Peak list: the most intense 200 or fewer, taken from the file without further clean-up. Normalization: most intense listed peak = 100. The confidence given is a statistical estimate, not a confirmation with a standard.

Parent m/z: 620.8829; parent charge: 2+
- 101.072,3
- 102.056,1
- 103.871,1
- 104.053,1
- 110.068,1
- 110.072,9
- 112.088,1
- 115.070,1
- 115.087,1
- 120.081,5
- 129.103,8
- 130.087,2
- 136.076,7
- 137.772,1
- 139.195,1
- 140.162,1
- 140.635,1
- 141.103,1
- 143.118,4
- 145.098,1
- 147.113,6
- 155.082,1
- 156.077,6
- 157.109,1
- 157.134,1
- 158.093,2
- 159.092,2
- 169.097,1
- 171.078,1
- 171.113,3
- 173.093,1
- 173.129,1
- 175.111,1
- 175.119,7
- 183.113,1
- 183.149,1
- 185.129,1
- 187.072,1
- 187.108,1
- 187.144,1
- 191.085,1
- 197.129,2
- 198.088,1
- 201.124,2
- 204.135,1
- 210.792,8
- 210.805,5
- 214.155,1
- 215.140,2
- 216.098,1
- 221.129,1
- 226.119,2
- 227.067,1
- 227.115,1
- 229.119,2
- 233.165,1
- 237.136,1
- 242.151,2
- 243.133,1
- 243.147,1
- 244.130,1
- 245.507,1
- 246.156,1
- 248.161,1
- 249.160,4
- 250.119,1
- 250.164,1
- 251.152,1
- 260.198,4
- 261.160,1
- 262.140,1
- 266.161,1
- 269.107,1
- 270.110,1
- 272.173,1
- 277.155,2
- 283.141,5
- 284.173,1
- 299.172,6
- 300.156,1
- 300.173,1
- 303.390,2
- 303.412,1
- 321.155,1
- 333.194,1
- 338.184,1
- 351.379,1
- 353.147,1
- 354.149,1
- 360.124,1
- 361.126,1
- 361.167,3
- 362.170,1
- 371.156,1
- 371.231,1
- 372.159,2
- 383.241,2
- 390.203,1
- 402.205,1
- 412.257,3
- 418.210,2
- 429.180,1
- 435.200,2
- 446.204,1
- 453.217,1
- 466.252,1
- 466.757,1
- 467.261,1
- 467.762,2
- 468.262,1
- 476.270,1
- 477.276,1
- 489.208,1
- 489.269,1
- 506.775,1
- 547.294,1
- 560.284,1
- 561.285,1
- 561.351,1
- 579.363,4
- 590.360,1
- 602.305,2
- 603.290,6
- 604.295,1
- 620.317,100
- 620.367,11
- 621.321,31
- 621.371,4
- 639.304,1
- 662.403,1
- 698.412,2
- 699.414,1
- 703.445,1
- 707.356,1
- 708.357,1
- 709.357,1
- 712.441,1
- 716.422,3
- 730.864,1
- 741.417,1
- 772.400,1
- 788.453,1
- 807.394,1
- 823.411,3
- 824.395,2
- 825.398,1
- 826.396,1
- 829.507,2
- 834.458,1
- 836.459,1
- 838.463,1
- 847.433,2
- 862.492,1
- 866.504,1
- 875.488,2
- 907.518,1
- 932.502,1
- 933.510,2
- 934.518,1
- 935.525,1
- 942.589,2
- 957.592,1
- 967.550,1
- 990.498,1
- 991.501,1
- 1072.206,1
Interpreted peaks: 147.113 is y1, 284.173 is y2, 383.241 is y3, 579.363 is y5, 716.422 is y6, 829.507 is y7, 942.589 is y8, 171.113 is b2, 299.172 is b3, 412.257 is b4, 662.403 is b6, 957.592 is b9, 129.103 is y1-H2O, 130.087 is y1-NH3, 266.161 is y2-H2O, 143.118 is a2, 101.072 is immonium Q, 110.072 is immonium H, 300.173 is b3 isotope
Suggested sequence: GIQLIHPVVHK
Reliability: 99%
Not ruled out: none
Mods: none
Molecular formula: C58H97N17O13
Calculated mass: 1239.7452 Da
Error: +4.9 ppm
Share of listed intensity explained: 15%
Taxon: Drosophila melanogaster

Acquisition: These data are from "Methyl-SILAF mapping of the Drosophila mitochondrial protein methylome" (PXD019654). Organism(s): Drosophila melanogaster. Enzymatic digestion was performed using trypsin. Spectra were acquired by HCD fragmentation.